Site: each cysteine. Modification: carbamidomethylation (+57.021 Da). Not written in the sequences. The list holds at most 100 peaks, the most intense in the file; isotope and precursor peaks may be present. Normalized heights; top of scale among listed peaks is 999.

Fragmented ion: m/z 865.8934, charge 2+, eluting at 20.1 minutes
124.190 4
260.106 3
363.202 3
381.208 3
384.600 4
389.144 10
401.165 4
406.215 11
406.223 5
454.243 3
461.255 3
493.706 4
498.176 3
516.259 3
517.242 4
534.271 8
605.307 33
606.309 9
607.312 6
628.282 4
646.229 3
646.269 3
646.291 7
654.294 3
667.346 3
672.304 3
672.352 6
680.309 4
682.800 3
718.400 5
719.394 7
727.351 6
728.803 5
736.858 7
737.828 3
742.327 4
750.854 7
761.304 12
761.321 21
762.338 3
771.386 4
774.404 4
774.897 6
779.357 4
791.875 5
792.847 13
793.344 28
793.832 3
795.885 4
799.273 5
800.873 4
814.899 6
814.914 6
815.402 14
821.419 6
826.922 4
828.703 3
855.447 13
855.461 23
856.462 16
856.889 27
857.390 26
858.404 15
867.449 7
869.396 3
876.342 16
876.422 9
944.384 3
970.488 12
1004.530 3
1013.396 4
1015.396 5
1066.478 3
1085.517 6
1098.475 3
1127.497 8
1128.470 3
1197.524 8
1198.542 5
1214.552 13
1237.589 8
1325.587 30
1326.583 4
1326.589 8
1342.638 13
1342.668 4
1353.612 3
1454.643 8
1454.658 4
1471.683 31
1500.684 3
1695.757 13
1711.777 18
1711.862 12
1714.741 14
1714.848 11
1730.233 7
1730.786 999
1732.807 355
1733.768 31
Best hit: MQQ[+0.9840]KEDDHLAQMQK (more likely than not); alternatively MQ[+0.9840]QKEDDHLAQMQK (less likely)
The fragments leave the site open.
Neutral mass: 1729.772 Da
Identified fragments (first sequence): precursor 1730.786, y5 605.307, y12 1471.683, b11 1325.587, precursor-18^2 856.889, precursor-18^2 iso1 857.390, b6 761.321, b7 876.342, y7 855.447, y10 1214.552, y11 1342.638, b13^2 792.847, y8 970.488, y3 406.215, b3 389.144, y5 iso1 606.309, y4 534.271, b11 iso1 1326.589, b10 1197.524, b5 646.291, y5 iso2 607.312, y12-18^2 727.351, y9 1085.517, y6 718.400, y13-17^2 791.875, b12^2 728.803, y12-17 1454.658, b8 1013.396, b4 517.242, b5-18 628.282, b11 iso1 1326.583, b11-18^2 654.294, b2 260.106, y4-18 516.259

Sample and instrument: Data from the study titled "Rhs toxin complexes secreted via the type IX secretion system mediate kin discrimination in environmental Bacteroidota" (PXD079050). Derived from Chryseobacterium nematophagum. Conditions of this sample: material: culture supernatant (secreted proteins); genotype: wild type; time: overnight culture; extract: TCA precipitation. The digest was prepared with trypsin. Measurements were performed with timsTOF HT as the instrument.